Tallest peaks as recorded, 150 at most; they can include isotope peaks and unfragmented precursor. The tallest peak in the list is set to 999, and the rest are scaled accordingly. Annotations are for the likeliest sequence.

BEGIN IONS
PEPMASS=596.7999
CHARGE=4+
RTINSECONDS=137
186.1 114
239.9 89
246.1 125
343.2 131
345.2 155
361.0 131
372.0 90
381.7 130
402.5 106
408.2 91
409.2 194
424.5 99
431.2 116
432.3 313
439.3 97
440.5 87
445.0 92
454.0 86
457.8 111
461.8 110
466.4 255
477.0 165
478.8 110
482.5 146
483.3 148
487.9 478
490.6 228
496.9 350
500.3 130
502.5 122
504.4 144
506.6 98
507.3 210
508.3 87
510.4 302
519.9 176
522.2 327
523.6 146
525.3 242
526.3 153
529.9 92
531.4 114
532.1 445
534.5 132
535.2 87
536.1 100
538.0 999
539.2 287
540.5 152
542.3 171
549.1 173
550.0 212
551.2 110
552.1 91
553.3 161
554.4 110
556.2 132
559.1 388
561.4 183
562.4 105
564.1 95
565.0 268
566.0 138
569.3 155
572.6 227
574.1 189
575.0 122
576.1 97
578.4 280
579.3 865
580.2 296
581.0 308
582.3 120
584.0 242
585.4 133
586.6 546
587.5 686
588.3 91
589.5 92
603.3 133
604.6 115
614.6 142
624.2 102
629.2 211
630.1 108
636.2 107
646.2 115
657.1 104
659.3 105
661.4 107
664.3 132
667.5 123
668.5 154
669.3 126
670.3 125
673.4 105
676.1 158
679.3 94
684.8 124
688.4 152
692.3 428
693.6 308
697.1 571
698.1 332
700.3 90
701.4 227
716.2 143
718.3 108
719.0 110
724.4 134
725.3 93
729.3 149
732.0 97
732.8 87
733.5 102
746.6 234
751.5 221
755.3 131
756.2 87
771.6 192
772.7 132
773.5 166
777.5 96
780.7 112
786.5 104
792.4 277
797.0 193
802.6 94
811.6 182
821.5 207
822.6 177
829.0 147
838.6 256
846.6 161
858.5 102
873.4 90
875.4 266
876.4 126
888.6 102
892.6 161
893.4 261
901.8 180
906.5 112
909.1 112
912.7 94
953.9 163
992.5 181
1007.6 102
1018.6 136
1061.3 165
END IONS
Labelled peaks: 246.1 [y2] | 432.3 [y4] | 579.3 [y5] | 692.3 [y6] | 821.5 [y7] | 1007.6 [y9] | 668.5 [y12(2+)] | 697.1 [y13(2+)] | 746.6 [y14(2+)] | 797.0 [y15(2+)] | 500.3 [b5] | 792.4 [b7] | 893.4 [b8] | 992.5 [b9] | 496.9 [b9(2+)] | 875.4 [b8-H2O] | 343.2 [y3-H2O or a4] | 580.2 [y5 iso1] | 876.4 [b8-H2O iso1]
Peptide: LAEGEEYTVGQSISVELFADVK
P(correct): 99%
Precursor mass error: -3.8 ppm
Residues the ladder does not order: L1-E5, E6-Y7, Q11-I13, S14-V15, A19-D20, V21-K22

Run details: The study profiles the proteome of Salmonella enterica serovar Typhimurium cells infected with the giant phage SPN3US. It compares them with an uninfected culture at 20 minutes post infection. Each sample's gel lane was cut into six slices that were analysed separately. Digestion of the proteins employed trypsin. For these measurements the instrument was LTQ Orbitrap Velos. The fragment scans are low resolution (about ±0.5 m/z).